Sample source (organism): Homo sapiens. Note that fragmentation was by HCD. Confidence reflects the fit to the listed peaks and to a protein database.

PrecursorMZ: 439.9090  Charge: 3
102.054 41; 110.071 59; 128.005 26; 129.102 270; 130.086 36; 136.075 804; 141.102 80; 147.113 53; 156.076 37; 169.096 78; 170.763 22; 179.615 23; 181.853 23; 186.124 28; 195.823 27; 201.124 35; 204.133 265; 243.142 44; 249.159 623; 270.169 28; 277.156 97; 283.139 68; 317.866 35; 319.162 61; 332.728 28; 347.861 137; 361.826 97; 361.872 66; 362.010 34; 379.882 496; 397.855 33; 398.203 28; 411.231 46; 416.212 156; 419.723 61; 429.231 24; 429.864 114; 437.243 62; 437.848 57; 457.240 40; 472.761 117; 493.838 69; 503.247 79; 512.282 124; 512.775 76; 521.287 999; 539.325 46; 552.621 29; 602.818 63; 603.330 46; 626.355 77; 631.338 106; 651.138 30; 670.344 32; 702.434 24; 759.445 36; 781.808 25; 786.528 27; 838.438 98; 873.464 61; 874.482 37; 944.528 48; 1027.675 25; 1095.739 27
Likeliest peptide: LYPANKKSPN[+0.9840]GK [0.99]
Mass error: -2.8 ppm
Bonds covered: 11 of 11
Protein match: Fructose-1,6-bisphosphatase 1 (FBP1, P09467)
Residues: 264-275
Taxon: Homo sapiens
Measured neutral mass: 1316.705 Da
Order not shown by the fragments: none
Peak identities: y10++ 521.29, immonium Y 136.08, a2+ 249.16, y1-H2O+ 129.10, y2+ 204.13, y4+ 416.21, y10+++ 347.86, y10-H2O++ 512.28, y9++ 472.76, y6+ 631.34, b2+ 277.16, internal PA-CO 141.10, y5+ 503.25, internal PA 169.10, y10-NH3++ 512.78, internal PAN 283.14, y11++ 602.82, y8++ 437.24, y8+ 873.46, y3+ 319.16, y1+ 147.11, y9+ 944.53, y7+ 759.45, y1-NH3+ 130.09, b6-NH3+ 670.34, y2-H2O+ 186.12, y4-H2O+ 398.20